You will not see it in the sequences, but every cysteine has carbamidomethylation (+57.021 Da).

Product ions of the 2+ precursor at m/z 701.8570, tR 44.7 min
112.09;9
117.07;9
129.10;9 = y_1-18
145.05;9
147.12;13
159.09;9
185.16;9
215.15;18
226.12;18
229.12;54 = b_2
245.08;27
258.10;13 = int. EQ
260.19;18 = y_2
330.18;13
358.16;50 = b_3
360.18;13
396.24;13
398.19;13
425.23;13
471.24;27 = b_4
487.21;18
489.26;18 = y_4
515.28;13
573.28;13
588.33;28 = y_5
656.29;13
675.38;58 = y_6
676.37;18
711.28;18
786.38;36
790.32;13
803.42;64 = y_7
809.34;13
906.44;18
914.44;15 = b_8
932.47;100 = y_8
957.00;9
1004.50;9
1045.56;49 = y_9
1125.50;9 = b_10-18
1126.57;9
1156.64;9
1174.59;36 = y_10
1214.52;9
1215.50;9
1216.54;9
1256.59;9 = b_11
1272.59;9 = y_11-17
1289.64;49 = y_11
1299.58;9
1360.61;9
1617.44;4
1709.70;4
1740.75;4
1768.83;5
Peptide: IDELEQSVNDLK
Estimated probability: 99%
Molecular formula: C59H99N15O24; Calculated mass: 1401.6987 Da; Precursor mass error: +0.5 ppm; Precursor neutral mass: 1401.699 Da

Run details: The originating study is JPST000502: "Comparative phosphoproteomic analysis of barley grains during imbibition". Conditions of this sample: organism: Hordeum vulgare; strain: Golden Promise; material: embryo; extract: phosphopeptide enrichment (HAMMOC, titania). Protein cleavage by trypsin. Instrument | TripleTOF 5600.